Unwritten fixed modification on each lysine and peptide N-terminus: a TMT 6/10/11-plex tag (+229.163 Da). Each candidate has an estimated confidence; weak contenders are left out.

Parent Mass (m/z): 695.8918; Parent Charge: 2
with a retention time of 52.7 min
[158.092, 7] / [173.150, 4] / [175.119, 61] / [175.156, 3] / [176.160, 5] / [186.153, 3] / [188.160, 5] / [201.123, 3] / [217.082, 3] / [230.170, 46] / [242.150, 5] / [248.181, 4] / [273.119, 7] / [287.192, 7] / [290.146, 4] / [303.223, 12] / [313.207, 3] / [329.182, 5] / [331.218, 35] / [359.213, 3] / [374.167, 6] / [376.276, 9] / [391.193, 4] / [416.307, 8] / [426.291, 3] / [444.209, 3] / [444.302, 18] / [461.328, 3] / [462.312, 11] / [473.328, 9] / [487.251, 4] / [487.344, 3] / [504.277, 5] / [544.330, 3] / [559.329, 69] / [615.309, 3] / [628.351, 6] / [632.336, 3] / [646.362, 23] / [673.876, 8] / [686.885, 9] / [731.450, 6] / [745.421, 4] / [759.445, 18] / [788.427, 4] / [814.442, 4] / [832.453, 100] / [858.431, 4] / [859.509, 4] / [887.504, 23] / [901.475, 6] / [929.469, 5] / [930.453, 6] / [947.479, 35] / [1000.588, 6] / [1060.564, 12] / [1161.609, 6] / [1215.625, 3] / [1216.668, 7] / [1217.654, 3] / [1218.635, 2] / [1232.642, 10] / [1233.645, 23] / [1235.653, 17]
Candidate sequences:
- TIDSLQLTDR [very strong, 99%]
Theoretical neutral mass: 1389.7666 Da; Intensity explained: 78%; Backbone bonds with an ion: 9 of 9; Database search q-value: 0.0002; Stretches of unproven order: none
Peak identities: 175.119 -> y1, 290.146 -> y2, 391.193 -> y3, 504.277 -> y4, 632.336 -> y5, 745.421 -> y6, 832.453 -> y7, 947.479 -> y8, 1060.564 -> y9, 331.218 -> b1, 444.302 -> b2, 559.329 -> b3, 646.362 -> b4, 759.445 -> b5, 887.504 -> b6, 1000.588 -> b7, 1216.668 -> b9, 158.092 -> y1-NH3, 273.119 -> y2-NH3, 374.167 -> y3-NH3, 487.251 -> y4-NH3, 615.309 -> y5-NH3, 814.442 -> y7-H2O, 929.469 -> y8-H2O, 930.453 -> y8-NH3, 426.291 -> b2-H2O, 628.351 -> b4-H2O, 303.223 -> a1, 416.307 -> a2, 731.450 -> a5, 859.509 -> a6, 686.885 -> p-H2O^2, 201.123 -> internal-SL, 217.082 -> internal-TD, 242.150 -> internal-LQ, 329.182 -> internal-SLQ, 444.209 -> internal-DSLQ, 230.170 -> whole tag

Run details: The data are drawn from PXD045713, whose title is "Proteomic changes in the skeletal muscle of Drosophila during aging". The sample is from Drosophila melanogaster. Sample conditions: run type: fraction series; strain: w1118; material: thorax (skeletal muscle), male; mixed conditions: age 1 week and 8 weeks; fraction: 14. The protein sample was treated with trypsin for digestion. Instrument = Orbitrap Fusion; fragmentation = HCD.